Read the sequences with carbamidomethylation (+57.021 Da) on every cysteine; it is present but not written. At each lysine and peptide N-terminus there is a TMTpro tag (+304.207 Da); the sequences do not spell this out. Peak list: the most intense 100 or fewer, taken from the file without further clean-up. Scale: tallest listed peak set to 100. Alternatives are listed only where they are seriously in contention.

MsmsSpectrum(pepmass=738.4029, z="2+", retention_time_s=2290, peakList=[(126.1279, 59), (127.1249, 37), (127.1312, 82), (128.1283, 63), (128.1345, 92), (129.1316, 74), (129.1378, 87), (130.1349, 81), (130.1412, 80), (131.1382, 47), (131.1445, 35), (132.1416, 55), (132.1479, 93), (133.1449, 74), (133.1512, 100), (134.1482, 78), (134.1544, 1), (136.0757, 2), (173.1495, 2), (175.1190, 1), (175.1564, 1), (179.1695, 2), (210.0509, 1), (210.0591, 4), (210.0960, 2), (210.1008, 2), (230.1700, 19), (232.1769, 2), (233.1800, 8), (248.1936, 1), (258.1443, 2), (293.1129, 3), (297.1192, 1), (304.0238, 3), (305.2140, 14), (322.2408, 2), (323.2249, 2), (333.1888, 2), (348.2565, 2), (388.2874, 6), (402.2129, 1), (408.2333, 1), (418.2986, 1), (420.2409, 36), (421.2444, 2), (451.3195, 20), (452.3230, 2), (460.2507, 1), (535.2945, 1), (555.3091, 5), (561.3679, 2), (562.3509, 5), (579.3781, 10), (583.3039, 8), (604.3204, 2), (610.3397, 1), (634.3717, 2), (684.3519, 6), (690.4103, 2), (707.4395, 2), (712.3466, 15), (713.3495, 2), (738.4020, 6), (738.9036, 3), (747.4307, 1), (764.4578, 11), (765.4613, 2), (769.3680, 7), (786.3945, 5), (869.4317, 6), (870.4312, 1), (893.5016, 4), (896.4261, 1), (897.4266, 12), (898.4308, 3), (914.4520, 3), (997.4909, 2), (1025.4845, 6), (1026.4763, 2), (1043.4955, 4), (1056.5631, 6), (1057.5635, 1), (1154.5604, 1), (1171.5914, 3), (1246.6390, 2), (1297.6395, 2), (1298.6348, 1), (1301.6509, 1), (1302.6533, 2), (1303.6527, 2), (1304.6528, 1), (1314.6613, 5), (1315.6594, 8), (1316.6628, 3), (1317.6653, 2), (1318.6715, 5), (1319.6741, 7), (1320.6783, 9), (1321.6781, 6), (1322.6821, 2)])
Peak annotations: y1+ +K at 451.3195; y2+ +Q at 579.3781; y3+ +Q at 707.4395; y4+ +G at 764.4578; y5+ +E at 893.5016; y6+ +Y at 1056.5631; b1+ +D at 420.2409; b2+ +Y at 583.3039; b3+ +E at 712.3466; b4+ +G at 769.3680; b5+ +Q at 897.4266; b6+ +Q at 1025.4845; y2-H2O+ at 561.3679; y2-NH3+ at 562.3509; y3-NH3+ at 690.4103; y4-NH3+ at 747.4307; a2+ at 555.3091; a3+ at 684.3519; a5+ at 869.4317; a6+ at 997.4909; p++ at 738.4020; internal YE at 293.1129; imm(Y) at 136.0757; tag ion at 305.2140; tag reporter at 126.1279; tag reporter at 127.1249; tag reporter at 127.1312; tag reporter at 128.1283; tag reporter at 128.1345; tag reporter at 129.1316; tag reporter at 129.1378; tag reporter at 130.1349; tag reporter at 130.1412; tag reporter at 131.1382; tag reporter at 131.1445; tag reporter at 132.1416; tag reporter at 132.1479; tag reporter at 133.1449; tag reporter at 133.1512; tag reporter at 134.1482; tag reporter at 134.1544; b1+ M+1 at 421.2444; y1+ M+1 at 452.3230; b3+ M+1 at 713.3495; p++ M+1 at 738.9036; y4+ M+1 at 765.4613; a5+ M+1 at 870.4312; b5+ M+1 at 898.4308; y6+ M+1 at 1057.5635
Rank 1: DYEGQQK, probability 0.99
Mods: only the fixed ones
Molecular formula: C52[13C]14H104N12[15N]4O21
Calculated monoisotopic mass: 1474.7913 Da
Backbone bonds with an ion: 6 of 6
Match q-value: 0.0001
Species: Rattus norvegicus
Neutral mass: 1474.791 Da
Order not shown by the fragments: none

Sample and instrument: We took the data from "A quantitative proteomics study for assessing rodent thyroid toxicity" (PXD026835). Species of origin: Rattus norvegicus. Sample details: strain: Wistar (RjHan:WI), male; material: liver; fraction: 2. enzyme=trypsin. Tandem mass spectra were obtained on Q Exactive HF by means of HCD fragmentation.